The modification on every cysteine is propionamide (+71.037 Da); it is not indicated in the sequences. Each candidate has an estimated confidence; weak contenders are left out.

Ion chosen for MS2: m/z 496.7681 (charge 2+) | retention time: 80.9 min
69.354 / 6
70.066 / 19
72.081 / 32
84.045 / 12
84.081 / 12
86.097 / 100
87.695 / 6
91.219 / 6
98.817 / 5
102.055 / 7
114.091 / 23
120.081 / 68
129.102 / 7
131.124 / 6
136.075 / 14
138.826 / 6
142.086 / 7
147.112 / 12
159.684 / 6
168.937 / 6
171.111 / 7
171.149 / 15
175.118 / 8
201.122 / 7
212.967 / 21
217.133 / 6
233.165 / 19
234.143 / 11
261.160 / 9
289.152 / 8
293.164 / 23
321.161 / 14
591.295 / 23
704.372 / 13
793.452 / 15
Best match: (ac)-VFIEDISK (prob. 0.99)
PTMs: acetylation on the N-terminus; Theoretical neutral mass: 991.5226 Da; Intensity explained: 63%; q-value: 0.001; Neutral mass: 991.522 Da; Order not shown by the fragments: E4-I6
Fragment ions:
86.097 immonium L/I
120.081 immonium F
72.081 immonium V
114.091 a1
591.295 y5
704.372 y6
84.045 immonium E-H2O
84.081 immonium K-NH3
147.112 y1
234.143 y2
261.160 a2
289.152 b2
201.122 int(IS)
129.102 y1-H2O
142.086 b1
102.055 immonium E

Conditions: The sample comes from Bos taurus. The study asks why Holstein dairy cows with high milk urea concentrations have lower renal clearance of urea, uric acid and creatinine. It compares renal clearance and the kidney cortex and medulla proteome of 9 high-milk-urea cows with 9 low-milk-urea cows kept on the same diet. Conditions of this sample: strain: German Holstein; material: kidney cortex and medulla; medium: total mixed ration, 15% crude protein. Protease: trypsin. For these measurements the instrument was Q Exactive HF.